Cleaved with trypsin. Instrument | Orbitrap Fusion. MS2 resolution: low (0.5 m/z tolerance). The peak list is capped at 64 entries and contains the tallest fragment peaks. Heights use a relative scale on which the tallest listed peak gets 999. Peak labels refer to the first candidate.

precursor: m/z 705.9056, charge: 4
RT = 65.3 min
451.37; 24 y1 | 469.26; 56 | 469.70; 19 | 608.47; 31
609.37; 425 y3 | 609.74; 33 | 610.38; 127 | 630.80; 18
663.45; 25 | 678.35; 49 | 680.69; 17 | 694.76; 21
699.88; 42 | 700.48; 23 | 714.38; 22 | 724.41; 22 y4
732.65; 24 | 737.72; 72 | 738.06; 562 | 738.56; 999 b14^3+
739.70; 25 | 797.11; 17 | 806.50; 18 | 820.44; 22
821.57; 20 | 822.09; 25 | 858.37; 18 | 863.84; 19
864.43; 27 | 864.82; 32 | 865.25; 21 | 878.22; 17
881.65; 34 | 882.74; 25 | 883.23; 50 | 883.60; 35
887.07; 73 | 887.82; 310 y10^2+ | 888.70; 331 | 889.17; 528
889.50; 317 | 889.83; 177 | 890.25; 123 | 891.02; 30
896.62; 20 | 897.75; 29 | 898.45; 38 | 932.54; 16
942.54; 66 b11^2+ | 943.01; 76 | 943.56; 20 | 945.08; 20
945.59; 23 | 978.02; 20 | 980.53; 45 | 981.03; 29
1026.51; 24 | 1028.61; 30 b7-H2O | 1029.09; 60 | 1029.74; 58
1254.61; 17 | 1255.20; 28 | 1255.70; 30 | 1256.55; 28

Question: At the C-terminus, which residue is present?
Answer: It is lysine (K).

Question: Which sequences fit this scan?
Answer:
1) [TMTpro]-GSQELLNYK[TMTpro]LEGRDSAK[TMTpro]	99%

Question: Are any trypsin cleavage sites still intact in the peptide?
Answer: After K9 and R13; 2 in total.